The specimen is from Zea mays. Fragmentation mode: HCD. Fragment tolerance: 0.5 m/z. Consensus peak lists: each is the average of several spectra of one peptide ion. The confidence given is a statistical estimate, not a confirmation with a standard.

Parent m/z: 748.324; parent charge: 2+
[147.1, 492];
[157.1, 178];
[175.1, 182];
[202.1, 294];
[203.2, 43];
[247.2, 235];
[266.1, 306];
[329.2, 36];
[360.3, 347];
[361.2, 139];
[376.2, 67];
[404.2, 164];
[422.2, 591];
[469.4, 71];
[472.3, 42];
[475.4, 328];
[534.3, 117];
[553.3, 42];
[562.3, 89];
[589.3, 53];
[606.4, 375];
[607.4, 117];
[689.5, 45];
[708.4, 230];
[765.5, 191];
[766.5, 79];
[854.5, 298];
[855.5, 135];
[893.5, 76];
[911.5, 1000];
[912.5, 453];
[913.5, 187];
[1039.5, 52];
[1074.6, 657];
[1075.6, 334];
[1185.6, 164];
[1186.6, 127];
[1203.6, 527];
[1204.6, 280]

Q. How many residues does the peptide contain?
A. 12 amino acid residues.

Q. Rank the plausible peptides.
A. YEEYGFTMDNVK
Certainty: confident
Other candidates: -

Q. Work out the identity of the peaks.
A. 147.1: y1, 360.3: y3, 404.2: b3-H2O, 422.2: b3, 475.4: y4, 589.3: y5-NH3, 606.4: y5, 607.4: y5 iso1, 689.5: y6-H2O, 854.5: y7, 855.5: y7 iso1, 893.5: y8-H2O, 911.5: y8, 912.5: y8 iso1, 1074.6: y9, 1075.6: y9 iso1, 1185.6: y10-H2O, 1203.6: y10, 1204.6: y10 iso1

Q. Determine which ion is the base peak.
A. Ion: y8. m/z: 911.5. Corresponds to the last 8 residues (GFTMDNVK), charge 1+.

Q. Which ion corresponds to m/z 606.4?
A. m/z 606.4 is y5: the last 5 residues (MDNVK), charge 1+.